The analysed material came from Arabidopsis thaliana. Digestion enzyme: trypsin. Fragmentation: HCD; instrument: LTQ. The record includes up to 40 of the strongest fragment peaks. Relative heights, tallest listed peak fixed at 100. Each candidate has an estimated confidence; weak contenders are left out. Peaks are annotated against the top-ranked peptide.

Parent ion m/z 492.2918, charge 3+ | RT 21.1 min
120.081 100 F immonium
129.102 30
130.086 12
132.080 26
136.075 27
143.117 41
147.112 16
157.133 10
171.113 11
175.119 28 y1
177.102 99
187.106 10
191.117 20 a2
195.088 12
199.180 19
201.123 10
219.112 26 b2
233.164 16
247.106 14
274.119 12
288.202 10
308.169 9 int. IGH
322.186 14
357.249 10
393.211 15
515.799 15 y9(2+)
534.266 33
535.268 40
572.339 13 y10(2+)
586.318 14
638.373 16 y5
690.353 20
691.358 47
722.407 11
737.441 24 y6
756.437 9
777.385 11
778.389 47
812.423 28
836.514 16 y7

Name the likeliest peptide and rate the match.
FAIIGHVVHLVNR (confidence 99%)

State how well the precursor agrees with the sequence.
The m/z should be 492.2929 in theory, so the error is -2.2 ppm.

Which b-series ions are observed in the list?
b2.

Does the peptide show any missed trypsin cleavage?
Count: 0.

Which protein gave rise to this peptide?
Protein ACTIVITY OF BC1 COMPLEX KINASE 3, chloroplastic (ABC1K3, Q9MA15), residues 410 to 422; number of other genes with the same peptide: 1.